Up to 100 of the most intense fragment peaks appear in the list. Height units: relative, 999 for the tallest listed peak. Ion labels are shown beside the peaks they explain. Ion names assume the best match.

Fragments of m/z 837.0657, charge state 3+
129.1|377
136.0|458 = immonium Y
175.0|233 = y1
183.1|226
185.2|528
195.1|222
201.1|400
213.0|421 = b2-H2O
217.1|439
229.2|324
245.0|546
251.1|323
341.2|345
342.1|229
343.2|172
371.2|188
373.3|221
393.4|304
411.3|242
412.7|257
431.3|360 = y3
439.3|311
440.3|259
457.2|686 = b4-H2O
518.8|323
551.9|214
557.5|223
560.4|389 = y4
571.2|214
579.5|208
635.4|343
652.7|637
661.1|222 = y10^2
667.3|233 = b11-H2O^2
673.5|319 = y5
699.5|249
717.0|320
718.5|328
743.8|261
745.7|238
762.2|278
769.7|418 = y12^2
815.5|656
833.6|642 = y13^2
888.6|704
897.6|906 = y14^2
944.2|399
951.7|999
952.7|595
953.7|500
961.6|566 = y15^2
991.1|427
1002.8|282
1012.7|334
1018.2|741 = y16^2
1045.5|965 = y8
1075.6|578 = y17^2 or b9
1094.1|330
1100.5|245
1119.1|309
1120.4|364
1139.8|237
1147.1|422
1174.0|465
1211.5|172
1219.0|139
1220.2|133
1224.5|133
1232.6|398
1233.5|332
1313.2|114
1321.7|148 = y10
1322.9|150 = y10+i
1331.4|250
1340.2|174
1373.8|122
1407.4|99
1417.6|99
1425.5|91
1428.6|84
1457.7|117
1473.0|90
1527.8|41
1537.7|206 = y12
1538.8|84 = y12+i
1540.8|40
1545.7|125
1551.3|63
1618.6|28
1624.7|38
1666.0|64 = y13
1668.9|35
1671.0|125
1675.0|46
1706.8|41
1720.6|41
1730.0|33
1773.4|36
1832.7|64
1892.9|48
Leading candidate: ETEDLQQQCLYLNEEIEKQR [0.99]
Mods: none; Molecular formula: C105H169N29O40S; Calculated mass: 2508.1802 Da; Precursor error: -2.0 ppm; Matched intensity: 30%; Cleavages seen: 11 of 19; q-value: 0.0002; Source protein: A-kinase anchor protein 9 (Akap9, Q70FJ1); Protein positions: 807-826; Neutral mass: 2508.175 Da; Residues whose order the peaks leave open: E1-D4, C9-L10, Y11-L12, N13-E15, K18-Q19

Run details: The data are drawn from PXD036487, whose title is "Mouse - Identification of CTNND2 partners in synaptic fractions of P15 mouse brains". The biological source of the sample is Mus musculus. Brain subcellular fractionation gave CHAPS-solubilised synaptic membranes; co-IP used anti-CTNND2 or IgG cross-linked to protein G magnetic beads; on-bead trypsin/LysC digestion; C18 StageTip desalting; LC-MS/MS on an Orbitrap Fusion. The sample: strain: Swiss; material: brain synaptic membrane fraction; time: postnatal day 15. The digesting enzyme was trypsin. The peptide ions were fragmented by HCD; the mass spectrometer was Orbitrap Fusion. Fragment tolerance: 0.5 m/z.